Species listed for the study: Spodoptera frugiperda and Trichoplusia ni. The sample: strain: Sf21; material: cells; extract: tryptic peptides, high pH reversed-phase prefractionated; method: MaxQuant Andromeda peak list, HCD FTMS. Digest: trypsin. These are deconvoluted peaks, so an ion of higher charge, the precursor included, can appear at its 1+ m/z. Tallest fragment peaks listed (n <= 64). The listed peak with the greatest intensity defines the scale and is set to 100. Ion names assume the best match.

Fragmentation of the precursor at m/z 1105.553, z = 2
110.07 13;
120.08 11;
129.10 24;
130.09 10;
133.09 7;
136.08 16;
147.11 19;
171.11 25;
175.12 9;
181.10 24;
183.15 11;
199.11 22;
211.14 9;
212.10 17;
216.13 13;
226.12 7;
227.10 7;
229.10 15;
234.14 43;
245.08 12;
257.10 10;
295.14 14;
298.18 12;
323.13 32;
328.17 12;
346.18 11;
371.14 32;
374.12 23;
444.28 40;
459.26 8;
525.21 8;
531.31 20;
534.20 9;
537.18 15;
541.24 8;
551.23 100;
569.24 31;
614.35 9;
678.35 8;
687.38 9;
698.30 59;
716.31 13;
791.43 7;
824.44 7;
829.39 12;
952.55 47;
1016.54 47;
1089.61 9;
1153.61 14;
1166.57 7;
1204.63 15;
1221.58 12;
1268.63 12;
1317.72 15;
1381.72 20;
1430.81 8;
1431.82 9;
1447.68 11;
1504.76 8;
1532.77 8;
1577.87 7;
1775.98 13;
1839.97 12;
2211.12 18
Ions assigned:
110.07 → imm. H
120.08 → imm. F
129.10 → y1-H2O
130.09 → y1-NH3
147.11 → y1
171.11 → int PT-CO
181.10 → int PT-H2O
183.15 → int PL-CO
199.11 → int PT
211.14 → int PL
212.10 → int NP
216.13 → y2-H2O
226.12 → int PQ
229.10 → a2
234.14 → y2
257.10 → b2
298.18 → int SPL
328.17 → int PTF-H2O
346.18 → int PTF
371.14 → b3
444.28 → y4
459.26 → int PTFI
531.31 → y5
541.24 → a5
551.23 → b5-H2O
569.24 → b5
614.35 → y6-CH4SO
678.35 → y6
687.38 → int PTFILD
698.30 → b6-H2O
716.31 → b6
791.43 → y7
829.39 → b7
952.55 → y9-CH4SO
1016.54 → y9
1089.61 → y10-CH4SO
1153.61 → y10
1204.63 → y11-CH4SO
1268.63 → y11
1317.72 → y12-CH4SO
1381.72 → y12
1430.81 → y13-CH4SO
1504.76 → a13
1532.77 → b13
1577.87 → y14-CH4SO
1775.98 → y16-CH4SO
1839.97 → y16
Interpretation: C[Pyro-carbamidomethyl]INPTFILDHPQIM[Oxidation]SPLSK - fair, 75%
Neutral mass: 2209.091 Da